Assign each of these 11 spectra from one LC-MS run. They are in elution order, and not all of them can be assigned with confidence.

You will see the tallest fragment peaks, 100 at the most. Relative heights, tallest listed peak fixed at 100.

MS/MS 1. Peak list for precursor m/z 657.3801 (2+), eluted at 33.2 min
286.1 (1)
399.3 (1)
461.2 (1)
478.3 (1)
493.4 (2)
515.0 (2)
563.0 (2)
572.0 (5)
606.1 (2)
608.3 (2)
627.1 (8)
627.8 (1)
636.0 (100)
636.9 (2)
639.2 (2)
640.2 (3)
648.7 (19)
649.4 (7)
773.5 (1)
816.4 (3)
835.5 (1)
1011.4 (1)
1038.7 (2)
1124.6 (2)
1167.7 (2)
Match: VGELVAK[Carbamyl]RAAEK - speculative; or VGELVAKRAAEK[Carbamyl] - speculative
Positional isomers that this scan does not fully resolve.
Labelled peaks, assuming the first:
286.1 → b3+
399.3 → b4+
608.3 → y11++
648.7 → prec-H2O++
649.4 → prec-NH3++
816.4 → y7+
1038.7 → b10+
1167.7 → b11+

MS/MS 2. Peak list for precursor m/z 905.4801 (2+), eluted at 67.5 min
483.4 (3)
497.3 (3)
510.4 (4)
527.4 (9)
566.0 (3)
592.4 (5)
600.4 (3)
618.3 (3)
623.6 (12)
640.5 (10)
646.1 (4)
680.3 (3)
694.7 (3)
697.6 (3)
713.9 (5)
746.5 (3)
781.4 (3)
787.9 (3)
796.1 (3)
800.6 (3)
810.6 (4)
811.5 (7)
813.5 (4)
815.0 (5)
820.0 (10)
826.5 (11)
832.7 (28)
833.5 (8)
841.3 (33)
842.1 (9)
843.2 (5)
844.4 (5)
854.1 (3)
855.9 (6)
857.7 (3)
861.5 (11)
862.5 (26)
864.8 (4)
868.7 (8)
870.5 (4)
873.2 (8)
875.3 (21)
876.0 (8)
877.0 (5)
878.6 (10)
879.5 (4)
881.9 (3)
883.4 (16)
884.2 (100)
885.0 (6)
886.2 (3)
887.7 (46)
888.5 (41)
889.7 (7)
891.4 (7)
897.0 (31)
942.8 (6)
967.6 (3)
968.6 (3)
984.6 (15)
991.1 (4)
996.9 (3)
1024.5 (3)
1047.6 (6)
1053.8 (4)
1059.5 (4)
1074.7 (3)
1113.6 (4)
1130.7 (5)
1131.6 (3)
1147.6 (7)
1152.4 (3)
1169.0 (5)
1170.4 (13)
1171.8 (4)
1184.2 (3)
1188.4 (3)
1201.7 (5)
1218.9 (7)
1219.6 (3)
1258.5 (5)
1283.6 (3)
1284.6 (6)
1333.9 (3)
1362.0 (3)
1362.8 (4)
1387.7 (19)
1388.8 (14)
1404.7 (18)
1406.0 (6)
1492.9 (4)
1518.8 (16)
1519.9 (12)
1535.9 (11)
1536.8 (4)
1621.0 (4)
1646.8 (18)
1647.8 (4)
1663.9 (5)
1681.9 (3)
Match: [Carbamyl]-RTILIGGTEYAGEMKK - fair
Labelled peaks:
510.4 → b4-NH3+
527.4 → b4+
592.4 → y5+
623.6 → b5-NH3+
640.5 → b5+
697.6 → b6+
826.5 → y7+
832.7 → b15++
967.6 → b9-NH3+
984.6 → b9+
1113.6 → y10+
1130.7 → b10-NH3+
1131.6 → b10-NH3+ iso1
1147.6 → b10+
1201.7 → b11-NH3+
1283.6 → y12+
1387.7 → b13-NH3+
1388.8 → b13-NH3+ iso1
1404.7 → b13+
1492.9 → y14-NH3+
1518.8 → b14-NH3+
1519.9 → b14-NH3+ iso1
1535.9 → b14+
1536.8 → b14+ iso1
1646.8 → b15-NH3+
1647.8 → b15-NH3+ iso1
1663.9 → b15+

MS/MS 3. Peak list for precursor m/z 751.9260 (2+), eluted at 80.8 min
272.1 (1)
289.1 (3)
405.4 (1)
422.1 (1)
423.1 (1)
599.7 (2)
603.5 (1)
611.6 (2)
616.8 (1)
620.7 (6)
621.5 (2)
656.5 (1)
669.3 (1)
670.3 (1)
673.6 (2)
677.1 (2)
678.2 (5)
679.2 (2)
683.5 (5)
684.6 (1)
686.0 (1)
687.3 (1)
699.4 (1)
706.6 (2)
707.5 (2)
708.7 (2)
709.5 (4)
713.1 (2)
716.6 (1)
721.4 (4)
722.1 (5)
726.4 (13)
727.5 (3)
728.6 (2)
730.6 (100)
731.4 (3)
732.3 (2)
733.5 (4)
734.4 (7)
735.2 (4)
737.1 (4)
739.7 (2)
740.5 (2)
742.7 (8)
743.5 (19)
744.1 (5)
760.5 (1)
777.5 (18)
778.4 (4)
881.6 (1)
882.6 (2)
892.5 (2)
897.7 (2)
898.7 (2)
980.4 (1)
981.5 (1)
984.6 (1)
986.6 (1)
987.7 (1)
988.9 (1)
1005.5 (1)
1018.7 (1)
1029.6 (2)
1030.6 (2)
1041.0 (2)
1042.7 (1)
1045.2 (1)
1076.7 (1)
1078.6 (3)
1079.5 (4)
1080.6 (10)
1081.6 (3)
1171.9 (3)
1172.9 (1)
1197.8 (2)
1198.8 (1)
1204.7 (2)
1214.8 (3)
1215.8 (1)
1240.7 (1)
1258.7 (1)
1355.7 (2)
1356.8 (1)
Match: [Carbamyl]-VRKAIDFLVENR - good
Cleavages seen: 2 of 11; Protein match: Trigger factor (tig, P80698)
Labelled peaks:
289.1 → y2+
709.5 → b6-NH3+
726.4 → b6+
727.5 → b6+ iso1
777.5 → y6+
778.4 → y6+ iso1
1214.8 → b10+
1215.8 → b10+ iso1

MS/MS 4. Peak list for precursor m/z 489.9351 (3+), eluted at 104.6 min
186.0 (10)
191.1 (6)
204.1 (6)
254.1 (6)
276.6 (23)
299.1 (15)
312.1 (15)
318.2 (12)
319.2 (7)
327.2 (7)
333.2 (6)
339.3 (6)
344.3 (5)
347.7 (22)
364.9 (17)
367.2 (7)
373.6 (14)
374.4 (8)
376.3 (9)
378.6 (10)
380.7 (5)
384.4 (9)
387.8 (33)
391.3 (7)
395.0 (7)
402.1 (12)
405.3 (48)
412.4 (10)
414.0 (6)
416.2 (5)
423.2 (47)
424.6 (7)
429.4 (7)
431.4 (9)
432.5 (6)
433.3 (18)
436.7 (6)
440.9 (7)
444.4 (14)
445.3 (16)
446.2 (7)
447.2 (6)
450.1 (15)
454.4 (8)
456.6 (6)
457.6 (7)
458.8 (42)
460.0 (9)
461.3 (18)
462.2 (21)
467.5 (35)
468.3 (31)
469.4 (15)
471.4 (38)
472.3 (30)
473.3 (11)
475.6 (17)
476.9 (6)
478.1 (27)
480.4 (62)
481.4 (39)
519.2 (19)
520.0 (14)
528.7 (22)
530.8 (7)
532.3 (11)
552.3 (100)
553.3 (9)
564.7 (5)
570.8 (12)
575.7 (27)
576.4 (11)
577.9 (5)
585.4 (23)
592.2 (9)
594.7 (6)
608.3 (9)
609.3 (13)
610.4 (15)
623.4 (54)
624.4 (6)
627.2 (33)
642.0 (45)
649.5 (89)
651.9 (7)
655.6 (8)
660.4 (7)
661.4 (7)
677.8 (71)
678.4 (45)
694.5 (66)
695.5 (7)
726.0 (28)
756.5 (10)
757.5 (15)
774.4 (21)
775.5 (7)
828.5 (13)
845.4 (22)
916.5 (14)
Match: ANLINTFAAFSK[Carbamyl]K - good
Cleavages seen: 10 of 12; Protein match: Putative NAD(P)H nitroreductase YfhC (yfhC, O31571)
Labelled peaks:
186.0 → b2+
299.1 → b3+
318.2 → y2+
347.7 → y6++
387.8 → b7++
405.3 → y3+
412.4 → b4+ or y7-H2O++
423.2 → b8++
458.8 → b9++
528.7 → y9++
532.3 → b10++
552.3 → y4+
553.3 → y4+ iso1
585.4 → y10++
623.4 → y5+
624.4 → y5+ iso1
627.2 → b6+
642.0 → y11++
661.4 → b12++
694.5 → y6+
695.5 → y6+ iso1
774.4 → b7+
775.5 → b7+ iso1
845.4 → b8+
916.5 → b9+

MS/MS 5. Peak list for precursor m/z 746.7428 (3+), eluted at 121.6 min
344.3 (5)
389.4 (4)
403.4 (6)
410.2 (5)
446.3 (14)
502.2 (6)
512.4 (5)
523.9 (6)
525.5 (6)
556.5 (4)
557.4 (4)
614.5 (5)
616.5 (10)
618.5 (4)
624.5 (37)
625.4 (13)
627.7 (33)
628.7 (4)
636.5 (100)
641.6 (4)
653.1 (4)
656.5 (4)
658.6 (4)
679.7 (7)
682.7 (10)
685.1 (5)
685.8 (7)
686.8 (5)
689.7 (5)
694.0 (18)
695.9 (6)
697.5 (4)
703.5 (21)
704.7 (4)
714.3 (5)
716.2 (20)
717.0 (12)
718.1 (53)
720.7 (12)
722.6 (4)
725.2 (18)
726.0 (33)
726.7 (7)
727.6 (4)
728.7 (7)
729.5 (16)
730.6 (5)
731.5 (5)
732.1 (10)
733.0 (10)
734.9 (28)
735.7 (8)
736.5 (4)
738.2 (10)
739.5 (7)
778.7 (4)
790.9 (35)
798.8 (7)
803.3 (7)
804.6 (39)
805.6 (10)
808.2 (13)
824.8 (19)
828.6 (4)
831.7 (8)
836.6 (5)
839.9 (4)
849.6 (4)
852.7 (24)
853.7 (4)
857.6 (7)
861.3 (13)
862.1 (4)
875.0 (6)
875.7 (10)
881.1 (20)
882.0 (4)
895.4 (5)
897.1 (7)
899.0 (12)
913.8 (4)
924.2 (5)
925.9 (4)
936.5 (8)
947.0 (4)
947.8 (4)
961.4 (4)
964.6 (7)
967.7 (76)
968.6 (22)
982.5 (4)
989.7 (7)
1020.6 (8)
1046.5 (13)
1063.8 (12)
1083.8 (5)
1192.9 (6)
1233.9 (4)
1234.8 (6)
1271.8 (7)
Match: [Carbamyl]-RVLLVDIDPQGNATSGLGIEK - fair
Labelled peaks:
389.4 → y3+
446.3 → y4+
525.5 → b4+
616.5 → y6+
624.5 → b5+
636.5 → y13++
682.7 → b12++
694.0 → y14++
703.5 → y7+
704.7 → y7+ iso1
718.1 → b13++
739.5 → b6+
804.6 → y8+
805.6 → y8+ iso1
808.2 → y16++
852.7 → b7+
853.7 → b7+ iso1
875.7 → y9+
897.1 → b17++
967.7 → b8+
968.6 → b8+ iso1
989.7 → y10+
1046.5 → y11+ or b20++
1271.8 → y13+

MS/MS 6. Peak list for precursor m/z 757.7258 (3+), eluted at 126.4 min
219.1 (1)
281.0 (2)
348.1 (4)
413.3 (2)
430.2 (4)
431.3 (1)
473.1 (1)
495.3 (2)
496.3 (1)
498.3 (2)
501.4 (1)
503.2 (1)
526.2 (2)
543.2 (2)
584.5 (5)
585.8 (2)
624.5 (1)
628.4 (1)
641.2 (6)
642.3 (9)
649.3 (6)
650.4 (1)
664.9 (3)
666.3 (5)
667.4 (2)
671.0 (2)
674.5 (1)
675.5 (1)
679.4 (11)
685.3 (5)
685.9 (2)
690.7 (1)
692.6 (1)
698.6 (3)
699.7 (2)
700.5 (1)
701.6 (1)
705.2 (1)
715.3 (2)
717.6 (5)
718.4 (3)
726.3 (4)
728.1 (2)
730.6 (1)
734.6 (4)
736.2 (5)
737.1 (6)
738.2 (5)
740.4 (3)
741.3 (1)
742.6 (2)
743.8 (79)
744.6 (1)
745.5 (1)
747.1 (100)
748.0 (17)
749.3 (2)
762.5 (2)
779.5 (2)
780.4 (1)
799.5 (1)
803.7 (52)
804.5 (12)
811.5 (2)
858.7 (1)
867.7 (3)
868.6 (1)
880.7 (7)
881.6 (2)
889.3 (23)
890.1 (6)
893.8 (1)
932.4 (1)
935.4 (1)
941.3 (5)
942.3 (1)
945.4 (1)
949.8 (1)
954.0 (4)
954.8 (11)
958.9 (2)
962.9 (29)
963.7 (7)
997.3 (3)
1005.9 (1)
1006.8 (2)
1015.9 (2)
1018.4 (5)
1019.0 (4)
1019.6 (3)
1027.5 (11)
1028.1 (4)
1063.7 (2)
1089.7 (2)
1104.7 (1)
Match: AFEFK[Carbamyl]LPDIGEGIHEGEIVK - good
Cleavages seen: 7 of 19; Protein match: Dihydrolipoyllysine-residue acetyltransferase component of pyruvate dehydrogenase complex (pdhC, P21883)
Labelled peaks:
348.1 → b3+
584.5 → y11++
642.3 → y17+++
649.3 → b5-NH3+
650.4 → b5-NH3+ iso1
666.3 → b5+
667.4 → b5+ iso1
679.4 → y18-H2O+++ or y18-NH3+++
698.6 → y13++
747.1 → y14++
762.5 → b6-NH3+
779.5 → b6+
780.4 → b6+ iso1
803.7 → y15++
889.3 → y16++
962.9 → y17++
1027.5 → y18++

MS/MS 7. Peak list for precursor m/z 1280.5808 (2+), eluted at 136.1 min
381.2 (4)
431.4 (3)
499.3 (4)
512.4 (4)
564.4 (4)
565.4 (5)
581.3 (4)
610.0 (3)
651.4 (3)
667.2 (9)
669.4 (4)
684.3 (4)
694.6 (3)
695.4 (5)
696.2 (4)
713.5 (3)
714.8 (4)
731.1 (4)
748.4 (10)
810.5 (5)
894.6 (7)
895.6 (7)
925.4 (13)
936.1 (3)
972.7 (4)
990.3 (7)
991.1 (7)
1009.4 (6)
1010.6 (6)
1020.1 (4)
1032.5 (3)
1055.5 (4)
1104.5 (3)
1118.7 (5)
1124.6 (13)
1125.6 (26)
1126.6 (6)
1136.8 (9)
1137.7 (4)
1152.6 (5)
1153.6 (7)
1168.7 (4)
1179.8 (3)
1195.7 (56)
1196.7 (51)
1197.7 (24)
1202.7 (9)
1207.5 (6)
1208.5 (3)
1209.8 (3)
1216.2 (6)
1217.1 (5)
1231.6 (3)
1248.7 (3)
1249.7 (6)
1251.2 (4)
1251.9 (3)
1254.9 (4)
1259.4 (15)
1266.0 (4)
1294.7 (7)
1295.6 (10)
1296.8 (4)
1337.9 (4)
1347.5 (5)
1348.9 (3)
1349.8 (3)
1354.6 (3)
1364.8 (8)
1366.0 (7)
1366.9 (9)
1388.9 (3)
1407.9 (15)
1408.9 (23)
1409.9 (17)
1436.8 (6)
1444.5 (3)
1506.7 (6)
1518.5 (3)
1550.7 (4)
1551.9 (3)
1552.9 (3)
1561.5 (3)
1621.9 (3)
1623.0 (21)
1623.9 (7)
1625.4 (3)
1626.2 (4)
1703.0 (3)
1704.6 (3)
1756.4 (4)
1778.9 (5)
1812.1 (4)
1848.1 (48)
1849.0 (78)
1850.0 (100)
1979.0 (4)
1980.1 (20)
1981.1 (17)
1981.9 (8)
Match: GVN[Deamidated]FYMPEDVLVADDFSNDANVK - fair; or GVNFYMPEDVLVADDFSN[Deamidated]DANVK - speculative
Positional isomers that this scan does not fully resolve.
Labelled peaks, assuming the first:
431.4 → y4+
564.4 → b5-H2O+
565.4 → b5-NH3+
695.4 → b6-H2O+
713.5 → b6+
810.5 → b7+
894.6 → y8+
990.3 → y18++
1009.4 → y9+
1124.6 → y10+
1125.6 → a10+
1153.6 → b10+
1195.7 → y11+
1196.7 → y11+ iso1
1202.7 → y21++
1248.7 → b11-H2O+
1249.7 → b11-NH3+
1294.7 → y12+
1348.9 → b12-NH3+
1349.8 → b12-NH3+ iso1
1407.9 → y13+
1408.9 → a13+
1436.8 → b13+
1621.9 → y15+
1848.1 → y17+
1979.0 → y18+

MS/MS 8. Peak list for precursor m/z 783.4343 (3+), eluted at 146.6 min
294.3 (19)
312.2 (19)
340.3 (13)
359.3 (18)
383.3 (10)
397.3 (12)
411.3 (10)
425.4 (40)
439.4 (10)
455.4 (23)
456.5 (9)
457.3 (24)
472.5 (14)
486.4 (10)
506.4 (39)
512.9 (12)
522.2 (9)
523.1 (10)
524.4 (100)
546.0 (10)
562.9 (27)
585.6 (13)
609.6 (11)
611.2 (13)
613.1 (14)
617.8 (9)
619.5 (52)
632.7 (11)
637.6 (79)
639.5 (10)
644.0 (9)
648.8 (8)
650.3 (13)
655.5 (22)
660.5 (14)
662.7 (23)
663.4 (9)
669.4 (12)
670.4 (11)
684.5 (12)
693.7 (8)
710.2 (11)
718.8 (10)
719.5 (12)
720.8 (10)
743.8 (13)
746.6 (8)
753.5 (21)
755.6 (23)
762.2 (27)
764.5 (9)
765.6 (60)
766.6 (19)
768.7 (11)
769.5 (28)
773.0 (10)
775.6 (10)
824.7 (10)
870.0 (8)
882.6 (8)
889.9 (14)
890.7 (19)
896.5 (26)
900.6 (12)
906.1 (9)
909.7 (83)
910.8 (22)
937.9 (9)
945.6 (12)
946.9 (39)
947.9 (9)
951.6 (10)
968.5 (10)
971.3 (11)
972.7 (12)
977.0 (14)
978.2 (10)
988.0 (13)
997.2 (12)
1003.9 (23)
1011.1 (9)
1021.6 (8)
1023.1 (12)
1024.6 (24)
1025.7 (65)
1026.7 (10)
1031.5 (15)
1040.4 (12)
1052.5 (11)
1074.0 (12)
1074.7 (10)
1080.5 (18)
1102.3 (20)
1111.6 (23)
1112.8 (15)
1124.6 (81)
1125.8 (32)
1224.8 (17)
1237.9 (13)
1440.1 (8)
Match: [Carbamidomethyl]-ADIFSAHLLVLSDPELLNPVK - speculative; or ADIFSAH[Carbamidomethyl]LLVLSDPELLNPVK - speculative
Positional isomers that this scan does not fully resolve.
Labelled peaks, assuming the first:
457.3 → y4+
486.4 → b4-H2O+
562.9 → b10++
613.1 → y11++
619.5 → b11++
775.6 → y14++
909.7 → y8+
910.8 → y8+ iso1
946.9 → b17++
1003.9 → b18++
1024.6 → y9+
1025.7 → b9+
1026.7 → b9+ iso1
1052.5 → b19++
1111.6 → y10+
1112.8 → y10+ iso1
1124.6 → b10+
1125.8 → b10+ iso1
1224.8 → y11+
1237.9 → b11+

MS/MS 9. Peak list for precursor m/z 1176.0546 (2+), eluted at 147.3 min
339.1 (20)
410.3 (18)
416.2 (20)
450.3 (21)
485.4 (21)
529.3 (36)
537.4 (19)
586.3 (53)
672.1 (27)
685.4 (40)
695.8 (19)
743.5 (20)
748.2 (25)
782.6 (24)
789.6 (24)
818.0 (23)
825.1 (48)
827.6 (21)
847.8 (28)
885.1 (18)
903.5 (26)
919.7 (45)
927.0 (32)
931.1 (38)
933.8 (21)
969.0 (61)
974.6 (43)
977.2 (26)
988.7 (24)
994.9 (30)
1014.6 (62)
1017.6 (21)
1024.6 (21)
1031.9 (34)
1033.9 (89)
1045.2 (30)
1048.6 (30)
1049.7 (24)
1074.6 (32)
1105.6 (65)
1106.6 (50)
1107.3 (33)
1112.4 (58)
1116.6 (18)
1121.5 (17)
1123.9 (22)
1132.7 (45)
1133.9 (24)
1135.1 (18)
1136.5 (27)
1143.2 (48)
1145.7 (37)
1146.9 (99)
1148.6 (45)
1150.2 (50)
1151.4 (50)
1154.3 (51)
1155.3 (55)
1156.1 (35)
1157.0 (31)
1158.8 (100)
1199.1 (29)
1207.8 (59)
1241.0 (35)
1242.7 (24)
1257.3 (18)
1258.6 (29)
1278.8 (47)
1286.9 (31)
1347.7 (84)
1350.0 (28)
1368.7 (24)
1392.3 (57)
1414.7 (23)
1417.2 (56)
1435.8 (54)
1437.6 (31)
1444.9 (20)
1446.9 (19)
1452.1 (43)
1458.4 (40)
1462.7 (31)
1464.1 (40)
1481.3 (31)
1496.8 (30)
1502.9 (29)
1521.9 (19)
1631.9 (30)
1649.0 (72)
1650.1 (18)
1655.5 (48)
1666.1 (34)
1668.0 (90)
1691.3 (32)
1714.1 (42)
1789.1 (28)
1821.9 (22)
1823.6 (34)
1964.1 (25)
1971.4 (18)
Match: [Carbamyl]-NEEIGVGFNAATGEWVNMIEK - good
Cleavages seen: 9 of 20; Protein match: Chaperonin GroEL (groEL, P28598)
Labelled peaks:
416.2 → b3+
529.3 → b4+
586.3 → b5+
685.4 → b6+
1048.6 → y8+
1049.7 → y8+ iso1
1074.6 → b10+
1105.6 → y9+
1106.6 → y9+ iso1
1145.7 → b11+
1414.7 → b14-H2O+
1462.7 → y13+

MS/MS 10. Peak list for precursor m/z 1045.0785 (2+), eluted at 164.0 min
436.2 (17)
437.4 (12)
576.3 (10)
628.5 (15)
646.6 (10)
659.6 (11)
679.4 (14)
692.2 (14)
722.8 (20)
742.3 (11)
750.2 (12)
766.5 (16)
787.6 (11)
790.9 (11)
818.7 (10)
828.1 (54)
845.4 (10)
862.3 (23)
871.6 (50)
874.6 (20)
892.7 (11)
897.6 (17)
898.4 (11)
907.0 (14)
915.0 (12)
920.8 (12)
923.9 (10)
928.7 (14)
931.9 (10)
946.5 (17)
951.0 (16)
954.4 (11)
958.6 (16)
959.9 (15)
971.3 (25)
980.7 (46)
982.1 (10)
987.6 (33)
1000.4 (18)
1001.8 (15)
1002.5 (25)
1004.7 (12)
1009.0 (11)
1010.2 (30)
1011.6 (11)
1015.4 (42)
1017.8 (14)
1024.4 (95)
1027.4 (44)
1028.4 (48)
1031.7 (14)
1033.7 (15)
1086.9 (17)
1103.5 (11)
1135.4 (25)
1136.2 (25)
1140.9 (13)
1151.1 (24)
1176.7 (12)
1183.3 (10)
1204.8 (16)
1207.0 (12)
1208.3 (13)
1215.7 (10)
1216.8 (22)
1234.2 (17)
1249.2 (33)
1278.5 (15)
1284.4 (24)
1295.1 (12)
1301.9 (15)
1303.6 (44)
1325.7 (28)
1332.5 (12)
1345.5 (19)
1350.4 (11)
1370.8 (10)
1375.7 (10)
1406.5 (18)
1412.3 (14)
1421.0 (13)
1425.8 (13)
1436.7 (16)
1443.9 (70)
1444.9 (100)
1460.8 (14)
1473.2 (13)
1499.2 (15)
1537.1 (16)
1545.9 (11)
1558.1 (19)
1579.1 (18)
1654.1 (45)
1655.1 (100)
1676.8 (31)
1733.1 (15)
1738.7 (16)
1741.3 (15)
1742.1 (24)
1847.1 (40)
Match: [Carbamyl]-SFASPLPFIVISELMGIPK - tentative
Labelled peaks:
436.2 → b4+
787.6 → y7+
874.6 → y8+
987.6 → y9+
1086.9 → y10+
1215.7 → b11+
1443.9 → y13+
1654.1 → y15+
1733.1 → b16+

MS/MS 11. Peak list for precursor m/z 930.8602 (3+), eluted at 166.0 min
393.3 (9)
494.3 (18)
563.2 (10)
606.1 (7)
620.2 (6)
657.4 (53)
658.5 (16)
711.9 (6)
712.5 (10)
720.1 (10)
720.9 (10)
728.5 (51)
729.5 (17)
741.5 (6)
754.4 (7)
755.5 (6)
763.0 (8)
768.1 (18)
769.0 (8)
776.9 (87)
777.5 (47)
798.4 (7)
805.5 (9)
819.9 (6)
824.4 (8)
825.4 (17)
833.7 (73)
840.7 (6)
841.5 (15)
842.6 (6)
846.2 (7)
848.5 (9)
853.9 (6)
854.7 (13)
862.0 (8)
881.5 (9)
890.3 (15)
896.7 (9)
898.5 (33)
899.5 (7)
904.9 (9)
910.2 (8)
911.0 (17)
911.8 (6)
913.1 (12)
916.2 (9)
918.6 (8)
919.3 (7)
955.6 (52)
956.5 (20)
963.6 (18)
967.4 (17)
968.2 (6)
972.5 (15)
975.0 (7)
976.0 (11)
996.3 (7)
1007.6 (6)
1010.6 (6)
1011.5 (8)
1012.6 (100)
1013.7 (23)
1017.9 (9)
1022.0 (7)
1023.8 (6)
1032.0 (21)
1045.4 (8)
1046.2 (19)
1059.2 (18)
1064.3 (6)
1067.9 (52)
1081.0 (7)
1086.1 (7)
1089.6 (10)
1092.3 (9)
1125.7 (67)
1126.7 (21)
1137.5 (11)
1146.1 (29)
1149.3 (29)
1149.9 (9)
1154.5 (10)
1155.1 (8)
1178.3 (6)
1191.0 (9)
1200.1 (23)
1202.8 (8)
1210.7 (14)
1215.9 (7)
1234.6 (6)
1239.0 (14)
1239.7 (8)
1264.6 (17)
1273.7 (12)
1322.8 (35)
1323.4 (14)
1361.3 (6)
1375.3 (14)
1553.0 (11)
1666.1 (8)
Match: unidentified

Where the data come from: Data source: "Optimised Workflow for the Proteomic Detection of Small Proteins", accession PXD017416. The sample derives from Bacillus subtilis subsp. subtilis str. 168. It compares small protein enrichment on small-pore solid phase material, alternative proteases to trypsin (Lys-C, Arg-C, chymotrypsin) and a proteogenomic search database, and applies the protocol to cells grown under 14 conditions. Experimental condition: strain: 168 trp+; material: cells; extract: Lys-C digest; method: LTQ Orbitrap Elite, CID. The enzyme used for digestion was trypsin. Fragment ions were generated by CID. Expect fragment mass errors of up to 0.5 m/z.